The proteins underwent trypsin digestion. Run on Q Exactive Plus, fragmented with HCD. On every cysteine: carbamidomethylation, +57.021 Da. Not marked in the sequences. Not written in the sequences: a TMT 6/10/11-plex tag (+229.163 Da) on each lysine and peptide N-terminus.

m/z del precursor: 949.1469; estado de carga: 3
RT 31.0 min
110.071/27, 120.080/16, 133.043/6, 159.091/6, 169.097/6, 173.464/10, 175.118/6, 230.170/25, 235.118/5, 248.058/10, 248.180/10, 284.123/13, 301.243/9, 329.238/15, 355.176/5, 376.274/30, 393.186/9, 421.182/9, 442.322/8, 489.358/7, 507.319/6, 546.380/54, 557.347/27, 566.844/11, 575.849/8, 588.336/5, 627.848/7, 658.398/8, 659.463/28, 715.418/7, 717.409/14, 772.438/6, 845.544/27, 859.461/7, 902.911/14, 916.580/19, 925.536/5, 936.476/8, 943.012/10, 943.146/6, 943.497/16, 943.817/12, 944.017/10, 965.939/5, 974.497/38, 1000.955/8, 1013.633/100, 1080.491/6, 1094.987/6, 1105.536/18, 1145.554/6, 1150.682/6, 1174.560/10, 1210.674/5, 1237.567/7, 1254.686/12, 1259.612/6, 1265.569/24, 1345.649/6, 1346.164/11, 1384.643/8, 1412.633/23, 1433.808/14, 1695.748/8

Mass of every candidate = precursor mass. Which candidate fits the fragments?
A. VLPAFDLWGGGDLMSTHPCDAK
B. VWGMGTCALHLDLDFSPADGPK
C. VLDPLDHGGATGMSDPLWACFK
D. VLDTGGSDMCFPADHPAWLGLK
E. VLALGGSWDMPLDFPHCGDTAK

Option: D; peptide: VLDTGGSDMCFPADHPAWLGLK.

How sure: very strong, 99%
Identified fragments: imm. H at 110.071 | imm. F at 120.080 | imm. C(cam) at 133.043 | imm. W at 159.091 | internal PA at 169.097 | whole tag at 230.170 | internal HP at 235.118 | internal PAD at 284.123 | a1 at 301.243 | b1 at 329.238 | internal PAW at 355.176 | y1 at 376.274 | internal PADH at 421.182 | b2 at 442.322 | y2 at 489.358 | y7 2+ at 507.319 | y3 at 546.380 | b3 at 557.347 | y8 2+ at 575.849 | b4 at 658.398 | y4 at 659.463 | b5 at 715.418 | y11 2+ at 717.409 | b6 at 772.438 | y5 at 845.544 | y6 at 916.580 | y14 2+ at 936.476 | prec-H2O 3+ at 943.146 | b8 at 974.497 | b17 2+ at 1000.955 | y7 at 1013.633 | b9 at 1105.536 | y8 at 1150.682 | a10 at 1237.567 | b10 at 1265.569 | a11 at 1384.643 | b11 at 1412.633 | y11 at 1433.808 | b14 at 1695.748